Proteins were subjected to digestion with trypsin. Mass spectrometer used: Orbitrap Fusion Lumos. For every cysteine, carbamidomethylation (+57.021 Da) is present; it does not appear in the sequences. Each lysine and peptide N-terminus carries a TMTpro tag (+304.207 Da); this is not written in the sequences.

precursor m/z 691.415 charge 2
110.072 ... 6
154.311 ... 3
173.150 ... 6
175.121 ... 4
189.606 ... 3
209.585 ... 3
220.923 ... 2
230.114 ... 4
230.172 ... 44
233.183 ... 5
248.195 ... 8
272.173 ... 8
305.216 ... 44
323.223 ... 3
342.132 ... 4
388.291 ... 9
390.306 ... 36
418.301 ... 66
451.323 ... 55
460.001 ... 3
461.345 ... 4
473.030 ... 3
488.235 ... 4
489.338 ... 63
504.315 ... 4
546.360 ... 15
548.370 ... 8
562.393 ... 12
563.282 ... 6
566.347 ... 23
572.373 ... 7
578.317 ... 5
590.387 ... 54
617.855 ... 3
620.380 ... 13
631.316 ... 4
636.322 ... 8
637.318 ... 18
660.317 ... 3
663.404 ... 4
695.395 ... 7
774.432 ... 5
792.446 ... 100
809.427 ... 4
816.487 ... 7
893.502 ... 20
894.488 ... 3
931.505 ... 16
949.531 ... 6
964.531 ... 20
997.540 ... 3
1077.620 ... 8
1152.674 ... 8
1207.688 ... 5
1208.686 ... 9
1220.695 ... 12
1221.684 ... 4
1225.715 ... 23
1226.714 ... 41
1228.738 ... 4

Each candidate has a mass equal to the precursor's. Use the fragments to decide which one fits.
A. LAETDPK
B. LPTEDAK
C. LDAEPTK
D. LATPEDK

D, sequence LATPEDK. Matched b and y ions: 8 for A, 4 for B, 4 for C and 11 for D.

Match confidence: almost certain, 99%
Ions assigned: {"whole tag": 305.22, "internal PED": 342.13, "a1": 390.31, "b1": 418.30, "y1": 451.32, "a2": 461.35, "b2": 489.34, "a3": 562.39, "y2": 566.35, "b3-H2O": 572.37, "b3": 590.39, "y3": 695.40, "y4-H2O": 774.43, "y4": 792.45, "b5": 816.49, "y5": 893.50, "b6": 931.51, "y6": 964.53}